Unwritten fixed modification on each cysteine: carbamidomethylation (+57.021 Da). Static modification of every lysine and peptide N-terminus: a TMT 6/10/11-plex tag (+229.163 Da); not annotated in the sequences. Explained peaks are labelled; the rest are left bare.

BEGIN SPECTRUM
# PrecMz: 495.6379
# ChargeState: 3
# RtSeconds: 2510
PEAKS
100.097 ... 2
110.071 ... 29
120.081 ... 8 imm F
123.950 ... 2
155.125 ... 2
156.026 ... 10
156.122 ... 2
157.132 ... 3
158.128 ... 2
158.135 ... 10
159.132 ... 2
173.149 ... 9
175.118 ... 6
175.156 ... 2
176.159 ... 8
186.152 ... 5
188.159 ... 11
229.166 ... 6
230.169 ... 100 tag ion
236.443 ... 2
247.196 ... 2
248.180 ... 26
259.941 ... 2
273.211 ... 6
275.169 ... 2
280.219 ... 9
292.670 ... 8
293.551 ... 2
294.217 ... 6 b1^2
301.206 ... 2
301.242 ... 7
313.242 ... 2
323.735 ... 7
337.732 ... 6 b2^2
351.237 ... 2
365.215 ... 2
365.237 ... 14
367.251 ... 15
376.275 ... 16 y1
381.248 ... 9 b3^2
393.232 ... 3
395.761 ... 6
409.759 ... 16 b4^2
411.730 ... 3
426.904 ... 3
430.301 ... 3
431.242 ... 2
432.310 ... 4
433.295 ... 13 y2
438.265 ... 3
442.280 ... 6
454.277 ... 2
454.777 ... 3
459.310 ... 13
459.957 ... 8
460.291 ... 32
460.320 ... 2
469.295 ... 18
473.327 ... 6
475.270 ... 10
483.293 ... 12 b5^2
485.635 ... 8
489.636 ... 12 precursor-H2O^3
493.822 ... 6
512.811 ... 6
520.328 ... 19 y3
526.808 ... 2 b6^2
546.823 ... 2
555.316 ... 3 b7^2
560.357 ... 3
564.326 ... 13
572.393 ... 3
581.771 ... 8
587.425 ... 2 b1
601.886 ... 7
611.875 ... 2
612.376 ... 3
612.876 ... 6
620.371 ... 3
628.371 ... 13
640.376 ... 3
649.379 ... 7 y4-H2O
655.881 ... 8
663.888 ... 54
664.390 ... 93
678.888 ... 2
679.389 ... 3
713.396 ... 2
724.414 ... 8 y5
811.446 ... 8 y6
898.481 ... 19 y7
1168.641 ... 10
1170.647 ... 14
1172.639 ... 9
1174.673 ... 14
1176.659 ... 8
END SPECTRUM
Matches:
- KSSGFSGK (prob. 99%)
Modifications: only the fixed ones
Elemental formula: C58[13C]12H116N13[15N]3O18
Monoisotopic mass: 1483.8967 Da
Mass error: -3.3 ppm
Source protein: Probable ATP-dependent RNA helicase DDX46 (Ddx46, Q569Z5)
Taxon: Mus musculus
Stretches of unproven order: none

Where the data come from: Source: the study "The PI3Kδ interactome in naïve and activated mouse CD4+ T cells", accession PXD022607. Material from Mus musculus was analysed. Proteins were proteolysed with trypsin. Precursors were fragmented using HCD; instrument: Q Exactive Plus.